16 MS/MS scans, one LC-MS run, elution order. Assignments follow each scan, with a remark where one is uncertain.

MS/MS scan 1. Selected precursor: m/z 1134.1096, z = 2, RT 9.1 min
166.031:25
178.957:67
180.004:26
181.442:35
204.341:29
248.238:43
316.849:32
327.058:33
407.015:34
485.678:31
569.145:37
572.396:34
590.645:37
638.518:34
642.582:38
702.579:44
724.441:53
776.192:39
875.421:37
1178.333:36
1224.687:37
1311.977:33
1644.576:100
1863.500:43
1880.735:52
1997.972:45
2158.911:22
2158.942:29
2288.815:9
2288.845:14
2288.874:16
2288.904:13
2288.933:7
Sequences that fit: unassigned

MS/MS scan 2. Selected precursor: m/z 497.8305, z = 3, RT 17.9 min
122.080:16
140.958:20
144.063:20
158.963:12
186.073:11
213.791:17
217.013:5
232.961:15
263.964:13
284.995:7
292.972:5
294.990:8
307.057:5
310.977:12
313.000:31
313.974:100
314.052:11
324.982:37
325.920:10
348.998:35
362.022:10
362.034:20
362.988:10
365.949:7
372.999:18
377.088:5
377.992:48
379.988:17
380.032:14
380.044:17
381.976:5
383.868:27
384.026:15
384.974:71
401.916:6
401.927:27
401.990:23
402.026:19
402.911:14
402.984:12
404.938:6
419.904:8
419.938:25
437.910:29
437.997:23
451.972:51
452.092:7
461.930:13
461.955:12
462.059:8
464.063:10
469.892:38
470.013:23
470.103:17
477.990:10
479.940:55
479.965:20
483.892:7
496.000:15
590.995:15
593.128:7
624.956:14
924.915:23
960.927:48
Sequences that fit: unassigned

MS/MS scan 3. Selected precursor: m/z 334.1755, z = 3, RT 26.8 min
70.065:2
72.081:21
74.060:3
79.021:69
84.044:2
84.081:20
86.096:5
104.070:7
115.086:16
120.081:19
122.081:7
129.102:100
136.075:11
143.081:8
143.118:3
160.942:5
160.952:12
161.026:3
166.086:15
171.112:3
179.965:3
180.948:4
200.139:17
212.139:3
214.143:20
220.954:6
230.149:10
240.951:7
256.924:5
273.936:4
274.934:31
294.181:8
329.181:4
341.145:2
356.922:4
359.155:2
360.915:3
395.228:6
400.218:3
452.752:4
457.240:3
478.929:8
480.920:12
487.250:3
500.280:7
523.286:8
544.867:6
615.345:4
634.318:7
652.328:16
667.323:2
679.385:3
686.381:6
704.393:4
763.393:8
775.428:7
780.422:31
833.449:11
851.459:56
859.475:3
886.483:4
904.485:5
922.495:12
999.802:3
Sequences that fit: none found

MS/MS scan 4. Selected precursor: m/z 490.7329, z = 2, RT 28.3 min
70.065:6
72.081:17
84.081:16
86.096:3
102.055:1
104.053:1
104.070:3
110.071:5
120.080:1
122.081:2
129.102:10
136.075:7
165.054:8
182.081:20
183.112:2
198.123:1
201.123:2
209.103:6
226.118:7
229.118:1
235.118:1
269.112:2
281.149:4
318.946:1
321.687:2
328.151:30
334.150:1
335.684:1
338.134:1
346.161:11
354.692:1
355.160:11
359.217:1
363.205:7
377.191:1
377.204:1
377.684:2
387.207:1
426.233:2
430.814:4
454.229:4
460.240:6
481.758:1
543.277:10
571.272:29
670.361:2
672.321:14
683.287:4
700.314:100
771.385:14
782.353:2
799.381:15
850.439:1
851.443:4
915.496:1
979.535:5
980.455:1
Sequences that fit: {"HAHPQEVY": "85%", "anything else": "15%"}
Peak annotations: y1 182.081; y2 281.149; b2 209.103; b3 346.161; b5 571.272; b6 700.314; b7 799.381; b3-H2O 328.151; b6-NH3 683.287; b7-NH3 782.353; a5 543.277; a6 672.321; a7 771.385; precursor 980.455; internal-PQ-CO 198.123; internal-EV-CO 201.123; internal-PQ 226.118; internal-EV 229.118; internal-HP 235.118; internal-PQE 355.160; internal-PQEV 454.229; P immonium 70.065; V immonium 72.081; E immonium 102.055; H immonium 110.071; Y immonium 136.075

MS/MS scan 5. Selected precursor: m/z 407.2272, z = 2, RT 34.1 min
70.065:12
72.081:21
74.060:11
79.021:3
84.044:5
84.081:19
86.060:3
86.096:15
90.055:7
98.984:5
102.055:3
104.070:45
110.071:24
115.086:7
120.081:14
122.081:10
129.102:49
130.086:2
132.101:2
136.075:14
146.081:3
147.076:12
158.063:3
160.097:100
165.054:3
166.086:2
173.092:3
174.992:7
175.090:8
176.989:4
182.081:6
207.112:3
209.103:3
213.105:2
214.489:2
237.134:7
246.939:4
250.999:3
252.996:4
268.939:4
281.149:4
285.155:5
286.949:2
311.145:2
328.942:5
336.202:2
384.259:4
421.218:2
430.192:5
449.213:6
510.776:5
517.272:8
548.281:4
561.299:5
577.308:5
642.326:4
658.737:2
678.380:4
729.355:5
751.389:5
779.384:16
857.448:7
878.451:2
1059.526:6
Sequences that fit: {"AAKLPGEGA": "30%", "anything else": "70%"}
Peak annotations: y1 90.055; y2 147.076; y5 430.192; b4 384.259; a2 115.086; P immonium 70.065; E-H2O immonium 84.044; K-NH3 immonium 84.081; L/I immonium 86.096; E immonium 102.055

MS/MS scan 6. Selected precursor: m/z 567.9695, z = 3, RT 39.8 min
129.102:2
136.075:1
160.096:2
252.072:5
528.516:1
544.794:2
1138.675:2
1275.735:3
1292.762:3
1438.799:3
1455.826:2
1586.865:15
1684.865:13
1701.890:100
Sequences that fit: {"DMYHSRALQVVRAR": "60%", "anything else": "40%"}
Peak annotations: y11 1292.762; y12 1455.826; y13 1586.865; y10-NH3 1138.675; y11-NH3 1275.735; y12-NH3 1438.799; precursor 1701.890; Y immonium 136.075

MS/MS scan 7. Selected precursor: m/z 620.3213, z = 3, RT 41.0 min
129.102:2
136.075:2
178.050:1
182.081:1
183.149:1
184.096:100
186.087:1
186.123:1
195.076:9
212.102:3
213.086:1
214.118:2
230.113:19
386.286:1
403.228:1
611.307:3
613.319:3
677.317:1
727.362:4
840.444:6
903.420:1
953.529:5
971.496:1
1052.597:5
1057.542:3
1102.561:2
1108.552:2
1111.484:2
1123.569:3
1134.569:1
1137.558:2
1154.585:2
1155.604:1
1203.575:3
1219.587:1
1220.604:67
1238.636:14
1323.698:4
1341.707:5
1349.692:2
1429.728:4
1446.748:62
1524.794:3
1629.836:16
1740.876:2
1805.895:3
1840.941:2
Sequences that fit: unidentified

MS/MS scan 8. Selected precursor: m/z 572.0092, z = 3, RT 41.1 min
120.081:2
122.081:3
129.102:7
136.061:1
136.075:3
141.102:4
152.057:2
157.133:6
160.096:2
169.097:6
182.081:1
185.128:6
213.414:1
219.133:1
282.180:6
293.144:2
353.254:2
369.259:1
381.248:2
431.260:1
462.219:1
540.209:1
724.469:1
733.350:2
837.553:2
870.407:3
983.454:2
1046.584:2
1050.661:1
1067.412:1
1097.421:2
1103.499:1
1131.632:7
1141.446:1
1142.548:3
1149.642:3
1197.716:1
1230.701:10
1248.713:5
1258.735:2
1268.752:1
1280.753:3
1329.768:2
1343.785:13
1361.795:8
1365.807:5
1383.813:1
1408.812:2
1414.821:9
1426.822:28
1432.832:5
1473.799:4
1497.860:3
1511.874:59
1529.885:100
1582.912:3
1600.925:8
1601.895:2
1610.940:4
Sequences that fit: no confident match

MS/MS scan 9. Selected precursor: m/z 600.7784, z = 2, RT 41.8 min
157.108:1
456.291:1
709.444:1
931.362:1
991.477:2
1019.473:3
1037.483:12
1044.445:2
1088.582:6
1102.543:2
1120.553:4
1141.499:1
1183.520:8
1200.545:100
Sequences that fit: unidentified

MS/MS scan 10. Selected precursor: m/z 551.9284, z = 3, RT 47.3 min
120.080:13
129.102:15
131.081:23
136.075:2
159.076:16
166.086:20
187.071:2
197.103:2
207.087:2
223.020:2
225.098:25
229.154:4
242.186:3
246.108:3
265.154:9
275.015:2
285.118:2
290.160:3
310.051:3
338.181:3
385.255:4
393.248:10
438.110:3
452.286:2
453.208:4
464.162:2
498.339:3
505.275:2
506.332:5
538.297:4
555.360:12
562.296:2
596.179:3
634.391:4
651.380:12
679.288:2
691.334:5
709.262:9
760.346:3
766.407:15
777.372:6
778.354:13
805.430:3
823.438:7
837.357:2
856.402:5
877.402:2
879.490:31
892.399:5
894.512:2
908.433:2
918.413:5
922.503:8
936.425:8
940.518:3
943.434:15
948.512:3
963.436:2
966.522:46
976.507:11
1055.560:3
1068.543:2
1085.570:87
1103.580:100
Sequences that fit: none found

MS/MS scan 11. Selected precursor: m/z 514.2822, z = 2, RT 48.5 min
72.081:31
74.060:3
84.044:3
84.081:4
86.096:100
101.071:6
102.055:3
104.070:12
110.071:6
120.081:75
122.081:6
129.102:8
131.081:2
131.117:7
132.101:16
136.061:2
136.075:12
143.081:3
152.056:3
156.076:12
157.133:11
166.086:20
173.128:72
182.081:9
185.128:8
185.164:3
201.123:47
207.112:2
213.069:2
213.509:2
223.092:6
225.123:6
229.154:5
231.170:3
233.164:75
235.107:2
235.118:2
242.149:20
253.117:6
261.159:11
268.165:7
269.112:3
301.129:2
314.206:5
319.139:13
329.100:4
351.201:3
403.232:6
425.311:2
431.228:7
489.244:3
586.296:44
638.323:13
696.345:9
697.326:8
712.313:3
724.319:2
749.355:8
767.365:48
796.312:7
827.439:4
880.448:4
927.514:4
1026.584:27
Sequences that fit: {"TVIQPGIYH": "95%"}
Peak annotations: y1 156.076; y2 319.139; y4 489.244; y5 586.296; y7 827.439; b2 201.123; b3 314.206; y2-H2O 301.129; y6-NH3 697.326; a1 74.060; a2 173.128; internal-IQ 242.149; internal-PGI 268.165; internal-PGIY 431.228; V immonium 72.081; Q-NH3 immonium 84.044; L/I immonium 86.096; Q immonium 101.071; H immonium 110.071; Y immonium 136.075

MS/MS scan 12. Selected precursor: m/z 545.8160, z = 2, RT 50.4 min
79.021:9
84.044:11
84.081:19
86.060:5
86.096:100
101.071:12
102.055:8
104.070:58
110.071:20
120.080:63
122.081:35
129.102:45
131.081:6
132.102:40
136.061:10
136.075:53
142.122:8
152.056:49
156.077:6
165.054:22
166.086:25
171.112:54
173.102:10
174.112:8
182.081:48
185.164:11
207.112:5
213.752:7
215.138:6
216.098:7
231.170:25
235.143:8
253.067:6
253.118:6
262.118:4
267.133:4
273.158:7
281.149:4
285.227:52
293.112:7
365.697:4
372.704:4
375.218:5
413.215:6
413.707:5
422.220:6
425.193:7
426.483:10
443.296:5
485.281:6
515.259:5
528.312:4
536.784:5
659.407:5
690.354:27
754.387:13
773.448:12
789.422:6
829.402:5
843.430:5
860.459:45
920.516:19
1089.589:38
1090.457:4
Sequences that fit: {"VAFNKTAQVL": "90%"}
Peak annotations: y1 132.102; y2 231.170; y6 659.407; y7 773.448; y8 920.516; b2 171.112; b8 860.459; b8-NH3 843.430; b8-NH3++ 422.220; Q-NH3 immonium 84.044; K-NH3 immonium 84.081; L/I immonium 86.096; Q immonium 101.071; F immonium 120.080

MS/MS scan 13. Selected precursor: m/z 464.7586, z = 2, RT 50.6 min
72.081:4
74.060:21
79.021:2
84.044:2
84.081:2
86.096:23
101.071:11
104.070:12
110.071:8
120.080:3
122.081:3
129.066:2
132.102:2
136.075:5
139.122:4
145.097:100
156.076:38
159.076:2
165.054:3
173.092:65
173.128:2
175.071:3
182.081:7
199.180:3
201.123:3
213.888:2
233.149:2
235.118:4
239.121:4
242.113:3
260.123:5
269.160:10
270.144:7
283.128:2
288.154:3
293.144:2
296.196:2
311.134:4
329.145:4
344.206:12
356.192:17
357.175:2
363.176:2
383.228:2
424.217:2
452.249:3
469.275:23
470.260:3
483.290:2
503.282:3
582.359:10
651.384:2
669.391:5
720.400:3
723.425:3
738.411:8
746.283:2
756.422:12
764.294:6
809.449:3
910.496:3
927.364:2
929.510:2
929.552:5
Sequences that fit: {"VQQLLSSPG": "95%"}
Peak annotations: y2 173.092; y3 260.123; b3 356.192; b4 469.275; b5 582.359; b6 669.391; b7 756.422; y3-H2O 242.113; y4-H2O 329.145; b4-NH3 452.249; b6-H2O 651.384; b7-H2O 738.411; internal-LSS-H2O 270.144; internal-LSS 288.154; internal-QQLL 483.290; V immonium 72.081; Q-NH3 immonium 84.044; L/I immonium 86.096; Q immonium 101.071

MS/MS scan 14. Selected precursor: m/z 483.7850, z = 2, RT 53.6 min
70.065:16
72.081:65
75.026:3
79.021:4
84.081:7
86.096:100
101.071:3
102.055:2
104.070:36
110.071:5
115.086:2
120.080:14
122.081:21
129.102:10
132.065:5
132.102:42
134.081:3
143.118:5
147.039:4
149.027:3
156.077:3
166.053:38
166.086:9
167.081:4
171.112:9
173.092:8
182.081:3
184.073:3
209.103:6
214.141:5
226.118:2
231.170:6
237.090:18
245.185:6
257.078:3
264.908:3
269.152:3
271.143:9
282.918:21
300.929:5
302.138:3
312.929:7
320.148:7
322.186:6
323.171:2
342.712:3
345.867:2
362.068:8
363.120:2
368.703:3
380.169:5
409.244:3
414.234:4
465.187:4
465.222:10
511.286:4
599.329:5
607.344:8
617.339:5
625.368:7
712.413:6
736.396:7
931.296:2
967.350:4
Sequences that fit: {"KGIDPPQVL": "50%", "anything else": "50%"}
Peak annotations: y1 132.102; y2 231.170; b4 414.234; b5 511.286; b7 736.396; b7++ 368.703; internal-PPQ 323.171; P immonium 70.065; V immonium 72.081; K-NH3 immonium 84.081; L/I immonium 86.096; Q immonium 101.071

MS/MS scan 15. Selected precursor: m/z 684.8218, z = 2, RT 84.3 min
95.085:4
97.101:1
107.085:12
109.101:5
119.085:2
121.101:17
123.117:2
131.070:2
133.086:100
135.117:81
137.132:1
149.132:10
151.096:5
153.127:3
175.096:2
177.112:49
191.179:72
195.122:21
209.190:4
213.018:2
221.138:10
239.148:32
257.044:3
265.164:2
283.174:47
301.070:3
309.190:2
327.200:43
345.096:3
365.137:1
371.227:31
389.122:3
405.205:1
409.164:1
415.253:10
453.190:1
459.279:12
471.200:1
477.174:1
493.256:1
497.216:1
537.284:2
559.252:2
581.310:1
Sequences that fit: unknown

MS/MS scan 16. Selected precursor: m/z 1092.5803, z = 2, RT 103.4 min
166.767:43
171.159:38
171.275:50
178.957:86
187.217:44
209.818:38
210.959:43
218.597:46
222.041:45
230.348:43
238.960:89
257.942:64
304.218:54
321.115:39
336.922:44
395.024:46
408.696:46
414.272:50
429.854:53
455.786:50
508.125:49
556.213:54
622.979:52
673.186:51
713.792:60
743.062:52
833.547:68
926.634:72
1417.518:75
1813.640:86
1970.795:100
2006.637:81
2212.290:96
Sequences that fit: no confident match

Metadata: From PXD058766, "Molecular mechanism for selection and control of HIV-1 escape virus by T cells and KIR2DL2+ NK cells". The study's record names Homo sapiens and Human immunodeficiency virus 1. HLA class I-peptide complexes immunoprecipitated with W6/32 from infected cells, acid-eluted, RP-HPLC pre-fractionated into odd/even pools; nanoLC C18 60 min gradient, Q Exactive HF-X DDA, HCD. Sample conditions: strain: CD4.221-C*12:02; material: B lymphoblastoid cells; treatment: HIV-1 NL4-3 infection; genotype: virus wild type; time: 3 days post infection; extract: HLA class I peptides (W6/32 immunoprecipitation); fraction: even fraction pool. The workflow contained no protease digestion step.